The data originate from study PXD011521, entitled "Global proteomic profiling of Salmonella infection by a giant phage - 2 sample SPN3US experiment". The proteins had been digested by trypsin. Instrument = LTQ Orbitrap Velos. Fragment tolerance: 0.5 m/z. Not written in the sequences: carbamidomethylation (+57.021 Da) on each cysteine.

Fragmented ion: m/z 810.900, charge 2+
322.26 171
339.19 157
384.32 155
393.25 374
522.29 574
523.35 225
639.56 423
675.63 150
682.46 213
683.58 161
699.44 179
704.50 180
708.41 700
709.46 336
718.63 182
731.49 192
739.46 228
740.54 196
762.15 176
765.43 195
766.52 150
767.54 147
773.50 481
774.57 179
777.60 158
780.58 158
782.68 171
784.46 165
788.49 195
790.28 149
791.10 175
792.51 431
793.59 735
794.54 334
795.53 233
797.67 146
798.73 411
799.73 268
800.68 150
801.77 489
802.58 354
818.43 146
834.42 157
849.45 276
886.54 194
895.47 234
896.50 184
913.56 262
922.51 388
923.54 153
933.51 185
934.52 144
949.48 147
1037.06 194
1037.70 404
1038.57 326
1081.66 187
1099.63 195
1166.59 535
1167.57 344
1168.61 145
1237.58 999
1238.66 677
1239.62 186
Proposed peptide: VNGIAEDLTWEAFR
Confidence: very strong, 99%
Next best: none in contention
Mods: none | Formula: C73H109N19O23 | Calculated monoisotopic mass: 1619.7944 Da | Backbone bonds with an ion: 9 of 13 | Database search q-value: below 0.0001 | Order not fixed by the main ion series: V1-N2, G3-I4, L8-T9, F13-R14
Interpreted peaks:
- y10, 1237.58
- y5, 708.41
- y10 13C, 1238.66
- y4, 522.29
- y9, 1166.59
- p-H2O++, 801.77
- y8, 1037.70
- y7, 922.51
- y3, 393.25
- y9 13C, 1167.57
- y5 13C, 709.46
- y8 13C, 1038.57
- b9, 913.56
- b9-H2O, 895.47
- y4 13C, 523.35
- b10, 1099.63
- b10-H2O, 1081.66
- y12++, 704.50
- b7, 699.44
- y2, 322.26
- a8, 784.46
- b4, 384.32
- y7 13C, 923.54